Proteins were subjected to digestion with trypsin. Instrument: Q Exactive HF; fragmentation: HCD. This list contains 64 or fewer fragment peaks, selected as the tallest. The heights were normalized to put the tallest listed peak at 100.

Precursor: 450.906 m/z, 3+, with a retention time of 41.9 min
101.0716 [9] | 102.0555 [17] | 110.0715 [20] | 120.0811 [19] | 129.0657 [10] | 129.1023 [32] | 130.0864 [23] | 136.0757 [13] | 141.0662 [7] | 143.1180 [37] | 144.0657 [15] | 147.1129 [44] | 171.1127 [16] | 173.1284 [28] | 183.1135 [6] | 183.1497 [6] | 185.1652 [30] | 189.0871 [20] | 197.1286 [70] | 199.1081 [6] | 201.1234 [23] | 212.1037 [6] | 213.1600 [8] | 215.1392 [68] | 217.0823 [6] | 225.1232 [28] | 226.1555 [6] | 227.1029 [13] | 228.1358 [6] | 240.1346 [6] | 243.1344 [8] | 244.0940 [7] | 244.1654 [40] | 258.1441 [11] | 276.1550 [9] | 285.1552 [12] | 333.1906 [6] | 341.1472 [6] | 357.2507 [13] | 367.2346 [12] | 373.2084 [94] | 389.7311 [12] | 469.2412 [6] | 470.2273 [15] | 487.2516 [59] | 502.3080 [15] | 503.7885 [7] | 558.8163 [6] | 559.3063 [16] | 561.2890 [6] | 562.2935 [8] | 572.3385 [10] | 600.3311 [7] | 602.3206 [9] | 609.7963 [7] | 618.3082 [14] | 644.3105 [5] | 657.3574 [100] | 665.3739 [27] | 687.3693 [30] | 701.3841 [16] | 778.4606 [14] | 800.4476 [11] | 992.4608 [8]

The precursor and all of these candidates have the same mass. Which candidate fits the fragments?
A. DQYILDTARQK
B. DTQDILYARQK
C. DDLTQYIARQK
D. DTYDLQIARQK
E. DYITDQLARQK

The answer is B.

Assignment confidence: confident
Annotation: y1 (147.11), y1-H2O (129.10), y5 (665.37), y1-NH3 (130.09), a2 (189.09), y9-NH3^2 (559.31), y4 (502.31), y6 (778.46), imm(Y) (136.08), y6^2 (389.73), y2-NH3 (258.14), imm(Q) (101.07), y8^2 (503.79), y5^2 (333.19), y9-H2O^2 (558.82), b2 (217.08)